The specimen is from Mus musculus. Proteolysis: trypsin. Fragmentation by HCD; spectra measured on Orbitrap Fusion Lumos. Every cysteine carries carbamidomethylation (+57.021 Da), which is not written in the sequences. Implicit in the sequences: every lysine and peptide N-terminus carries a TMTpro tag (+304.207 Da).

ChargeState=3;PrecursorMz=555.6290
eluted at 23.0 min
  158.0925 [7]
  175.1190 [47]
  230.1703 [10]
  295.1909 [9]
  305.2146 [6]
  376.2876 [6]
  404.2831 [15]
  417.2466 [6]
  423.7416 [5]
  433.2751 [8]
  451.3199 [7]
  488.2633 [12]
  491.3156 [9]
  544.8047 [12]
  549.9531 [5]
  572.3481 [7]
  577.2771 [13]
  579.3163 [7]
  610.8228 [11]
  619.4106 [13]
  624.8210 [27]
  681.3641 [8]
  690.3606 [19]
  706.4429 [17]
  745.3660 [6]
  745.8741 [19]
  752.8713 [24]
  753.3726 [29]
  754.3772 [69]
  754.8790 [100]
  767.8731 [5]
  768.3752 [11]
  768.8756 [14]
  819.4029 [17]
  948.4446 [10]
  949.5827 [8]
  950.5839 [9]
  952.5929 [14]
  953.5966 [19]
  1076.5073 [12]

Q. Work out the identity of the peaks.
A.
158.0925,y(1)-NH3
175.1190,y(1)
295.1909,b(2) 2+
305.2146,tag ion
417.2466,y(3)
423.7416,b(4) 2+
433.2751,b(1)
488.2633,b(5) 2+
544.8047,b(6) 2+
549.9531,prec-NH3 3+
572.3481,b(2)-NH3
577.2771,y(4)
624.8210,b(7) 2+
681.3641,b(8) 2+
690.3606,y(5)
819.4029,y(6)
948.4446,y(7)
1076.5073,y(8)

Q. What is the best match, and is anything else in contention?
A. QRQEELCLER
Reliability: near certain, 99%
Could also be: none in contention

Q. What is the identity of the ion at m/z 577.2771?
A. It is y(4) at m/z 577.2771: the last 4 residues (CLER), charge 1+.

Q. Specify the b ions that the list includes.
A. b1, b2, b4, b5, b6, b7 and b8.

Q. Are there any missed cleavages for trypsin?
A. The peptide has 1, after R2.

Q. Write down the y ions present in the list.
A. y1, y3, y4, y5, y6, y7 and y8.